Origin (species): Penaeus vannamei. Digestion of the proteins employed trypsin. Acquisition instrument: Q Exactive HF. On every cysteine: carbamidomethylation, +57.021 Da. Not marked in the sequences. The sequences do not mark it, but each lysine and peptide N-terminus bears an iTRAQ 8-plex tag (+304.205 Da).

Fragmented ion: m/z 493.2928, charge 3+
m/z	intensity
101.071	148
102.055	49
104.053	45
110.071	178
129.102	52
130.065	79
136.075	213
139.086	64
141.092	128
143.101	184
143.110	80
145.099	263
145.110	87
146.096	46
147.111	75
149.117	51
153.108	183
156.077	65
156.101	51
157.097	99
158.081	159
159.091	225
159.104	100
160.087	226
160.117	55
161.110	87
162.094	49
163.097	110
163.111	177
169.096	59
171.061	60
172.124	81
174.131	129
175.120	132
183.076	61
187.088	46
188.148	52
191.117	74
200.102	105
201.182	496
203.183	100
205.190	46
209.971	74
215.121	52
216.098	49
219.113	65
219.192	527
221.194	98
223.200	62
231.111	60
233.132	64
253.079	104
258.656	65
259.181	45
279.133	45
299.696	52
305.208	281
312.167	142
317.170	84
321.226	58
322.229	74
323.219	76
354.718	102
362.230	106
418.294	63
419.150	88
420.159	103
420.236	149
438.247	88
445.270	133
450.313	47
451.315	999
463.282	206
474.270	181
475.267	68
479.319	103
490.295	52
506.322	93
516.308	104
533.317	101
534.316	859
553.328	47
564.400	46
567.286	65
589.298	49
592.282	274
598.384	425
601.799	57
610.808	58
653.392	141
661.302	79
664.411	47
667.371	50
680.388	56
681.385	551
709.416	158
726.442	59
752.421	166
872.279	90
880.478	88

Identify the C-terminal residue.
It is lysine (K).

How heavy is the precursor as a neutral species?
1476.857 Da [(m/z − 1.00728) × 3].

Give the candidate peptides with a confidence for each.
GTAFAQFK
Reliability: 0.99

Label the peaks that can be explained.
ion	m/z
imm. Q	101.071
y2^2	299.696
b1	362.230
b2-H2O	445.270
y1	451.315
b2	463.282
a3	506.322
b3-H2O	516.308
b3	534.316
y2	598.384
a4	653.392
b4	681.385
y3-NH3	709.416
y3	726.442
b5	752.421
b6	880.478

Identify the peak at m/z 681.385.
The ion observed at m/z 681.385 is b4. It represents the first 4 residues (GTAF), charge 1+.

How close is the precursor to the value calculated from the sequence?
Calculated m/z 493.2923 implies an error of +1.0 ppm.